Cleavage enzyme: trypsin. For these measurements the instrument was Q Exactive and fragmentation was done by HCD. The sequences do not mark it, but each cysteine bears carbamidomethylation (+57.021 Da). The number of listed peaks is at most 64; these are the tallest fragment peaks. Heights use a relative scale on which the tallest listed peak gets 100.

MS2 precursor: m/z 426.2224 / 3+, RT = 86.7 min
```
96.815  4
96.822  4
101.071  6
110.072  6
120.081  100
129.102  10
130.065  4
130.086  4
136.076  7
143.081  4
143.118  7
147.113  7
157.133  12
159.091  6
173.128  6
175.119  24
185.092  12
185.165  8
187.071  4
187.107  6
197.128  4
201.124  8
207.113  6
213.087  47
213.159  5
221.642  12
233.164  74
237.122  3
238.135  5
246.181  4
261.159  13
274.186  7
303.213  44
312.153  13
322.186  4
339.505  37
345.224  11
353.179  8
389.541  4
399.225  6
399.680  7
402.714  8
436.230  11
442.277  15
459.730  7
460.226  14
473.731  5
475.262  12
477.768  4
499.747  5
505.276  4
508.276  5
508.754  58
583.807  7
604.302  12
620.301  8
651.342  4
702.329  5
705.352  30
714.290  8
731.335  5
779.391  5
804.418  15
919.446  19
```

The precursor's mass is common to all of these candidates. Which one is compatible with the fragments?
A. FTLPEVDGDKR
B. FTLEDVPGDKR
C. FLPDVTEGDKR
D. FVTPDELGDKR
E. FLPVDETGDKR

C, peptide FLPDVTEGDKR.

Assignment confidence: confident
Peak identities:
* 175.119 = y1
* 303.213 = y2
* 475.262 = y4
* 238.135 = y4²⁺
* 604.302 = y5
* 705.352 = y6
* 353.179 = y6²⁺
* 804.418 = y7
* 402.714 = y7²⁺
* 919.446 = y8
* 460.226 = y8²⁺
* 508.754 = y9²⁺
* 339.505 = y9³⁺
* 261.159 = b2
* 499.747 = y9-H2O²⁺
* 233.164 = a2
* 173.128 = VT-CO internal
* 185.092 = PD-CO internal
* 187.071 = EG internal
* 201.124 = VT internal
* 213.087 = PD internal
* 312.153 = PDV internal
* 120.081 = imm F